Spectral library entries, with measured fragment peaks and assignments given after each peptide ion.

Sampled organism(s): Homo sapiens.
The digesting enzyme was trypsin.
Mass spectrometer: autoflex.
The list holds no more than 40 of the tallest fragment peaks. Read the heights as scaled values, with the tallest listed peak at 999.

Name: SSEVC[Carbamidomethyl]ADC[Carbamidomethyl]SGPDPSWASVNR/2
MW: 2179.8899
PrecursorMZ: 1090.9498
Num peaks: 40
289.160 247 y2
304.110 83 b3
403.186 114 b4
404.178 101
475.261 670 y4
535.209 197
546.295 374 y5
548.304 149
563.209 318 b5
616.240 117 b6-H2O
634.249 198 b6
732.378 226 y6
733.381 310
749.271 176 b7
750.285 100
809.847 92 y15++
887.313 238
889.865 126 y16++
890.370 328
909.306 175 b8
916.457 999 y8
919.468 83
930.885 97 y17-NH3++
939.400 109 y17++
962.349 98
997.354 121
1035.360 86 b10-H2O
1049.992 83
1050.979 130
1053.361 324 b10
1081.951 397 precursor-H2O++
1082.441 766 precursor-NH3++
1128.532 117 y10
1129.538 200
1185.545 144
1185.572 296 y11
1265.435 159 b12
1267.447 90
1272.611 292 y12
1432.624 100 y13
Estimated confidence: 99%